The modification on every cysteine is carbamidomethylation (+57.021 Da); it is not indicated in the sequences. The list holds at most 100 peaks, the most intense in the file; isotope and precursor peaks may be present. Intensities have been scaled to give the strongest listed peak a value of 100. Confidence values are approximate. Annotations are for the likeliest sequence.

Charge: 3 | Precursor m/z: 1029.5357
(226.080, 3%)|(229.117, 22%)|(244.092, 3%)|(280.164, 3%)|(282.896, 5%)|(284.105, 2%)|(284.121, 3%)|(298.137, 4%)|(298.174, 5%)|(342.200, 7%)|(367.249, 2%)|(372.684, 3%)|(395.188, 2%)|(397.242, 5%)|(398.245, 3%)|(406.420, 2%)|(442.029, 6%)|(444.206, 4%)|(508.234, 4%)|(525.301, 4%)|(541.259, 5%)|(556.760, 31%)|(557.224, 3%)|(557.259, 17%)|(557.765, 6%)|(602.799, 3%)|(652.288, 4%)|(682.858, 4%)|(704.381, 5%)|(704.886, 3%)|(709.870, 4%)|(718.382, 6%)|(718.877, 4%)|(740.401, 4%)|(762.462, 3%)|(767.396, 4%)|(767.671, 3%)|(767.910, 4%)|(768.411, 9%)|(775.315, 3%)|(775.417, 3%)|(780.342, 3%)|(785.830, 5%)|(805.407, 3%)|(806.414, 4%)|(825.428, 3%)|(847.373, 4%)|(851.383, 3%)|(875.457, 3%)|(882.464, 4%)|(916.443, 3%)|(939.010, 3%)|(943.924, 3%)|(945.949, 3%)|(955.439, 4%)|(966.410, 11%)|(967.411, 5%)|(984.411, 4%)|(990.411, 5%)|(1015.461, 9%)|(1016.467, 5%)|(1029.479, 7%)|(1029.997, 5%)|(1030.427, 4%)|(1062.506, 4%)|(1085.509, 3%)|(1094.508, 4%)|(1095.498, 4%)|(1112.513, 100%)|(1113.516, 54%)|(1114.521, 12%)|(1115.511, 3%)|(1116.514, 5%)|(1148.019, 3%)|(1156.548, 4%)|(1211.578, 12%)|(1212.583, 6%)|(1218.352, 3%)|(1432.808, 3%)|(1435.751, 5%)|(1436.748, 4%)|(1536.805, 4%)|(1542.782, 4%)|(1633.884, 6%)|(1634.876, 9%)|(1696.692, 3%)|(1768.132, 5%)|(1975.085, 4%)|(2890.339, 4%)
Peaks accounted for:
847.373: y7
1015.461: y9 +PA
508.234: y9²⁺
1112.513: y10 +P
556.760: y10²⁺
1211.578: y11 +V
229.117: b2 +DI
342.200: b3 +I
1432.808: b13
1634.876: b15 +SD
1975.085: b19
444.206: y4-NH3
1094.508: y10-H2O
280.164: int. IPS-H2O
298.137: int. PAE
298.174: int. IPS
395.188: int. PPAE
397.242: int. PSIV
525.301: int. PSIVQ
541.259: int. PVSDAA
652.288: int. PPAEEQ
557.259: y10²⁺ M+1
557.765: y10²⁺ M+2
1016.467: y9 M+1
1113.516: y10 M+1
1114.521: y10 M+2
1212.583: y11 M+1
Sequences that fit:
1. DIIPSIVQQNKPVSDAAVVPPAEEQQADK, fairly confident, 90%
Monoisotopic mass: 3085.5932 Da; Precursor mass error: -2.6 ppm; Cleavages seen: 8 of 28; Protein: Ring finger protein 31 (RNF31, A0A671YEL0); Protein positions: 180-208; Taxon: Sparus aurata; Observed mass: 3085.585 Da; Order not fixed by the main ion series: D1-I2, P4-V13, S14-D15, A16-V18, P21-A22, E23-K29

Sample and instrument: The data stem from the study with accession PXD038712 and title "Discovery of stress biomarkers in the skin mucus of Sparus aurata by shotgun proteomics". The specimen is from Sparus aurata. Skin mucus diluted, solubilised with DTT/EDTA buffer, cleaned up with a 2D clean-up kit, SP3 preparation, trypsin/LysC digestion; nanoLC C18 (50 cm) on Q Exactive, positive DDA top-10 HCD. Experimental condition: material: skin mucus; treatment: hypoxia. Proteins were proteolysed with trypsin. The mass spectrometer used for acquisition was Q Exactive.